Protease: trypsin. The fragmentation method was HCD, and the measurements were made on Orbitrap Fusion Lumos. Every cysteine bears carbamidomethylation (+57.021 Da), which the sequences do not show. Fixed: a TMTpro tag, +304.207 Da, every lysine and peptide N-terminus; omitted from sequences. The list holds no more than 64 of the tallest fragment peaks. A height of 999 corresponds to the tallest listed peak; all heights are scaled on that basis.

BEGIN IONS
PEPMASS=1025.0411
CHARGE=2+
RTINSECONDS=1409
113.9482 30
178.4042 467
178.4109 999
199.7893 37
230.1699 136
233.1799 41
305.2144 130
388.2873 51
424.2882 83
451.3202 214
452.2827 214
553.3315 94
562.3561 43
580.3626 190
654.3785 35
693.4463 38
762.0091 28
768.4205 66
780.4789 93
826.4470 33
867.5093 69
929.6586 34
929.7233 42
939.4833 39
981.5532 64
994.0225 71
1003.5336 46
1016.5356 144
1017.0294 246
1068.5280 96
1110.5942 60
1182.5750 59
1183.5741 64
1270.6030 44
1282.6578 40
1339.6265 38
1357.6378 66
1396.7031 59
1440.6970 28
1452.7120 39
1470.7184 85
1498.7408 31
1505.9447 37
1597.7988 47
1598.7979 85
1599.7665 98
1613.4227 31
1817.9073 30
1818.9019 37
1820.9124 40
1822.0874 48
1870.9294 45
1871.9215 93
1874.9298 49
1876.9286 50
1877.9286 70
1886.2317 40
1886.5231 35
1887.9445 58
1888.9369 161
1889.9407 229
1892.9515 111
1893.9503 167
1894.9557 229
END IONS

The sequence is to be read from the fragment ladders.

With m/z 1025.0411 and charge 2+, the precursor has a neutral mass of 2048.068 Da.

y-ion series, C-terminus onward, starting at 19.018 (water plus a proton):
y1 451.3202: +432.3024 = K(+304.21)
y2 580.3626: +129.0424 = E
y3 693.4463: +113.0837 = L/I
y4 780.4789: +87.0326 = S
y5 867.5093: +87.0304 = S
y6 981.5532: +114.0439 = N
y7 1110.5942: +129.0410 = E
y(n) 1597.7988: +487.2046 = residues not identified by this step
Spacing between the final y ion and MH+: 451.28 = F with the terminal +304.21

Stepping through the b ions from the N-terminus, beginning from a proton (1.007):
b1 452.2827: +451.2754 = F with the terminal +304.21
b2 553.3315: +101.0488 = T
b3 654.3785: +101.0470 = T
b4 768.4205: +114.0420 = N
b6 939.4833: +171.0628 = a gap that could be G + N
b7 1068.5280: +129.0447 = E
b8 1182.5750: +114.0470 = N

These singly charged ions give only part of the sequence: FTTN<gap 171.0628>ENSSLEK. L is written for L/I.

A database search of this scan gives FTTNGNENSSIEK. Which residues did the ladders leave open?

GN weighs 171.064, for the gap of 171.0628.
Peptide mass: 2048.067 Da (calculated).

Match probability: 0.99
Assignments: y1 = 451.3202, y2 = 580.3626, y3 = 693.4463, y4 = 780.4789, y5 = 867.5093, y6 = 981.5532, y7 = 1110.5942, y12 = 1597.7988, b1 = 452.2827, b2 = 553.3315, b3 = 654.3785, b4 = 768.4205, b6 = 939.4833, b7 = 1068.5280, b8 = 1182.5750, y2-H2O = 562.3561, a1 = 424.2882, p-NH3^2 = 1016.5356, tag ion = 305.2144, p-NH3^2 M+1 = 1017.0294, b8 M+1 = 1183.5741, y12 M+1 = 1598.7979